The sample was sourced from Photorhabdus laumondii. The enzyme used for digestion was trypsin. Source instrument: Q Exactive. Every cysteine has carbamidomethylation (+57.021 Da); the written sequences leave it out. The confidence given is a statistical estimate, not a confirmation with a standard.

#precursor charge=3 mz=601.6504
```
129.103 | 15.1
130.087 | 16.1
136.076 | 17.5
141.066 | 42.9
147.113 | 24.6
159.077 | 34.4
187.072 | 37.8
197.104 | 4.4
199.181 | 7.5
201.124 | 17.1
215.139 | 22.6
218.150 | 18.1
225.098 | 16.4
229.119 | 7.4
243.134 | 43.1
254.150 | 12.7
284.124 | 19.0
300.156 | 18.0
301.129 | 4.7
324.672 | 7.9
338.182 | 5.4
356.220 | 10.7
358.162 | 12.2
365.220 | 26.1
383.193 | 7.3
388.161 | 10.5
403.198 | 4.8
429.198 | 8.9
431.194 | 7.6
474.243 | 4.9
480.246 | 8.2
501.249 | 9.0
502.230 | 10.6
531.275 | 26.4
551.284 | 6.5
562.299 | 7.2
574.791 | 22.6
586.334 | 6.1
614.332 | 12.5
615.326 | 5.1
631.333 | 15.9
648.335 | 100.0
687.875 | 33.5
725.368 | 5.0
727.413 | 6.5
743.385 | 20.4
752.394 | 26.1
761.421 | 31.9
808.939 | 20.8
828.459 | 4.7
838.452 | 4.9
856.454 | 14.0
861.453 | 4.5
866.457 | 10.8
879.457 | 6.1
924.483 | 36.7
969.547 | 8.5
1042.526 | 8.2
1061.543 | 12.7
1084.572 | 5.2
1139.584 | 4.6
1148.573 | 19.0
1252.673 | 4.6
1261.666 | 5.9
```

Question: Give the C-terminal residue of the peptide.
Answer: Lysine, written K.

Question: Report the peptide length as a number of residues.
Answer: It has 16 residues.

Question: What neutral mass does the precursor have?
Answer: Neutral mass = 3 × (m/z − 1.00728) = 1801.929 Da.

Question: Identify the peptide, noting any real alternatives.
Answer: ADLELLSHYLPADFAK, probability 0.99

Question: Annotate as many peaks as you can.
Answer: y1 147.113; y2 218.150; y3 365.220; y4 480.246; y5 551.284; y6 648.335; y6²⁺ 324.672; y7 761.421; y8 924.483; y9 1061.543; y9²⁺ 531.275; y10 1148.573; y10²⁺ 574.791; y11 1261.666; y11²⁺ 631.333; y12²⁺ 687.875; y13²⁺ 752.394; y14²⁺ 808.939; y15²⁺ 866.457; b2 187.072; b3 300.156; b4 429.198; b8 879.457; b9 1042.526; y1-H2O 129.103; y1-NH3 130.087; y2-NH3 201.124; b8-H2O 861.453; a2 159.077; SH-CO internal 197.104; LE-CO internal 215.139; SH internal 225.098; DL internal 229.119; LE internal 243.134; PAD internal 284.124; HY internal 301.129; LSH internal 338.182; LEL internal 356.220; DLE internal 358.162; SHY internal 388.161; PADF internal 431.194; LSHY internal 501.249; PADFA internal 502.230; Y immonium 136.076

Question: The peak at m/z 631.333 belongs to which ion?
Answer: The ion at m/z 631.333 is y11²⁺, corresponding to the last 11 residues (LSHYLPADFAK), charge 2+.

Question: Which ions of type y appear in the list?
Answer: y1, y2, y3, y4, y5, y6, y7, y8, y9, y10, y11, y12, y13, y14 and y15.

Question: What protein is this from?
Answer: Threonine synthase (thrC, A0A6L9JS78), residues 404 to 419.